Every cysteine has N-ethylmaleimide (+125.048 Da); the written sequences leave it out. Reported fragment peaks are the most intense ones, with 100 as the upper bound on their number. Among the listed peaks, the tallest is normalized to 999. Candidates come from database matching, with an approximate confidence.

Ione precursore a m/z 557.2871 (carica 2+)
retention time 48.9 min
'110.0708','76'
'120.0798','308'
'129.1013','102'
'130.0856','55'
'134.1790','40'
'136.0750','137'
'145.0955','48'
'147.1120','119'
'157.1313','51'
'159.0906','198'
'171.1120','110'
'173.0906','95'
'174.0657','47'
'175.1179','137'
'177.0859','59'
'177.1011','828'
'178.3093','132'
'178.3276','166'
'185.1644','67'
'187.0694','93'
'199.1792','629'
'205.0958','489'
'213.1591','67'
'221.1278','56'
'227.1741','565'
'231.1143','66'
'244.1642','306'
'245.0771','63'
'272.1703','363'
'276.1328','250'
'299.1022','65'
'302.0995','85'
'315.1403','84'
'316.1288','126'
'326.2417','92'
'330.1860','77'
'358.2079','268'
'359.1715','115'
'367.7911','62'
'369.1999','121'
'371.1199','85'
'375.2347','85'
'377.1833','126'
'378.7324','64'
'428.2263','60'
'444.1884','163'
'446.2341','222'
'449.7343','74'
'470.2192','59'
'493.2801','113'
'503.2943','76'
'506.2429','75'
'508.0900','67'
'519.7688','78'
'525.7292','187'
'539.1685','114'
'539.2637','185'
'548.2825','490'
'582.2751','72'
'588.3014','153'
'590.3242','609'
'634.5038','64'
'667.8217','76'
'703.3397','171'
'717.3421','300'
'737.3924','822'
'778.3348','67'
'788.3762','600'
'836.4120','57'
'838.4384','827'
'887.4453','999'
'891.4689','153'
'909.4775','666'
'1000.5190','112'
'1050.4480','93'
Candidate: GFATFSQTVR - 0.99
Mods: none | Elemental formula: C50H76N14O15 | Monoisotopic mass: 1112.5615 Da | Precursor error: -1.6 ppm | Matched intensity: 46% | Bond coverage: 7 of 9 | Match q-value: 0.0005 | Residues the ladder does not order: G1-F2, T8-V9
Peak annotations: 175.1179 is y(1), 375.2347 is y(3), 503.2943 is y(4), 590.3242 is y(5), 737.3924 is y(6), 369.1999 is y(6)^2, 838.4384 is y(7), 909.4775 is y(8), 205.0958 is b(2), 276.1328 is b(3), 377.1833 is b(4), 358.2079 is y(3)-17, 891.4689 is y(8)-18, 446.2341 is y(8)-18^2, 519.7688 is y(9)-18^2, 359.1715 is b(4)-18, 506.2429 is b(5)-18, 177.1011 is a(2), 548.2825 is precursor-18^2, 145.0955 is int AT-28, 173.0906 is int AT, 120.0798 is immonium F
Another precursor seems to contribute: LLVAETEPNK (2+, m/z 557.31): 147.1120 is y(1), 227.1741 is b(2), 326.2417 is b(3), 588.3014 is y(5), 717.3421 is y(6), 788.3762 is y(7), 887.4453 is y(8)

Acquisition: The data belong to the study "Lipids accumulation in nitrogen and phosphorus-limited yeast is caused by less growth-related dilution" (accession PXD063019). Organisms in this study: Yarrowia lipolytica and Rhodotorula toruloides. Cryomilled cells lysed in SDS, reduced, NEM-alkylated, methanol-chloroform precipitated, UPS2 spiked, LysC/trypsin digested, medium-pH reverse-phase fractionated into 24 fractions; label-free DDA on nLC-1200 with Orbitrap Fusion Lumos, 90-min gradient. Experimental condition: strain: IFO0880; material: cells; method: label-free data-dependent acquisition, Orbitrap Fusion Lumos. Proteins were subjected to digestion with trypsin. Fragmentation: HCD.